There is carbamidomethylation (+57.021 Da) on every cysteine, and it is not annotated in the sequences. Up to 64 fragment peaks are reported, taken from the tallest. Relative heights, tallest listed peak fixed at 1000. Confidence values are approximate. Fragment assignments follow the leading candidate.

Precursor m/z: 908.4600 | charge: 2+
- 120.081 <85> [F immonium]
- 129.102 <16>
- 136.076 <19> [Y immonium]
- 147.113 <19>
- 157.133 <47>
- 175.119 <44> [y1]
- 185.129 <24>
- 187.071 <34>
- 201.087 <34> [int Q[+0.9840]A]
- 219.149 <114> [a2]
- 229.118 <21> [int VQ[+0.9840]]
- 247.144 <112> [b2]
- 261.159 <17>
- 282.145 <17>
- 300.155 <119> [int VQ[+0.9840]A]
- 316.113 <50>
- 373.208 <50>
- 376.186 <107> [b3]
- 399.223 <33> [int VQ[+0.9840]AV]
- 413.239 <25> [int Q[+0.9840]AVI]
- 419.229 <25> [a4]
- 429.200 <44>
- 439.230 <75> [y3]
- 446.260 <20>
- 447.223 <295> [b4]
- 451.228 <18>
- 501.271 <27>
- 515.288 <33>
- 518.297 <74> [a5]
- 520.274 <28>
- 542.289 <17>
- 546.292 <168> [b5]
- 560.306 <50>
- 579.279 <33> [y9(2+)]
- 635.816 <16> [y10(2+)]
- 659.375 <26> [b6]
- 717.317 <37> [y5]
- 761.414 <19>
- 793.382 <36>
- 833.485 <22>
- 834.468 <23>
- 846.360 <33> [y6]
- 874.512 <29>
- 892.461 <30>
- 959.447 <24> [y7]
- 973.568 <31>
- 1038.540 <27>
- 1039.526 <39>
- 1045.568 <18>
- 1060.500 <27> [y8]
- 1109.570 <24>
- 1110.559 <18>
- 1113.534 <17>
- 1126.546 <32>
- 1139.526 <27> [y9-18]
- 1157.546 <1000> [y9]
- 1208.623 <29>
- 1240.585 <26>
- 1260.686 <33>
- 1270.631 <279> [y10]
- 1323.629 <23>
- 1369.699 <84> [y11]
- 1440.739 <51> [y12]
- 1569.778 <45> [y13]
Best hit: FVQ[+0.9840]AVIPTIEYDYTR
Match confidence: high
Modified residues: deamidation on Q3
Elemental formula: C85H126N18O26
Calculated monoisotopic mass: 1814.9091 Da
Error: -2.0 ppm
Bonds covered: 11 of 14
Protein match: Ubiquitin-like-conjugating enzyme ATG3 (ATG3, Q9NT62)
Residues: 296-310

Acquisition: Sample organism: Homo sapiens. Sample conditions: run type: fraction series; strain: HEK293; material: cells; fraction: 09. Digestion: trypsin. The spectra were recorded with HCD fragmentation.